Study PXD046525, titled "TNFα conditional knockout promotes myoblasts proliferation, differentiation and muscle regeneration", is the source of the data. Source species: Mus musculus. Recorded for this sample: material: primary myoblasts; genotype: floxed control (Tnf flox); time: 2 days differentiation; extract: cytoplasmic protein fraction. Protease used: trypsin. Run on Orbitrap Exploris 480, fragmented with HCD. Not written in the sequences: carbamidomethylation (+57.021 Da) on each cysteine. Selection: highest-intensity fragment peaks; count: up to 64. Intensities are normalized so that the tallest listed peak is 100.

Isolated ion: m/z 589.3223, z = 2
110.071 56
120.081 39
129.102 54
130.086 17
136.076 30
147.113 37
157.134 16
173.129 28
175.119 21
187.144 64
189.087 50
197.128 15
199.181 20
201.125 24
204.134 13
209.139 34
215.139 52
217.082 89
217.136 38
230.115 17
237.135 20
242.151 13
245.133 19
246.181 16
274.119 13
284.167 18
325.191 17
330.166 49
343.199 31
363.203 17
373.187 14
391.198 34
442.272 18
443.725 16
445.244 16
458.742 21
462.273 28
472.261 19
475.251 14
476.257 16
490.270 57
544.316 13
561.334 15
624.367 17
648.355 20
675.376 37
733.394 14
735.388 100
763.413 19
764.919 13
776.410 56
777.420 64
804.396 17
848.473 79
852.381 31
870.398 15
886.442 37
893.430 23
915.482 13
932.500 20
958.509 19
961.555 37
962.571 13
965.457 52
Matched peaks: 129.102 y1-H2O; 130.086 y1-NH3; 147.113 y1; 189.087 a2; 217.082 b2; 246.181 y2; 330.166 b3; 343.199 y3-H2O; 648.355 y6; 735.388 y7; 848.473 y8; 961.555 y9
Proposed peptides:
1. SEIISSISDVK (confidence 99%)
Formula: C50H88N12O20 | Calculated monoisotopic mass: 1176.6238 Da | Precursor mass error: +5.3 ppm | Explained intensity: 30% | Bond coverage: 6 of 10 | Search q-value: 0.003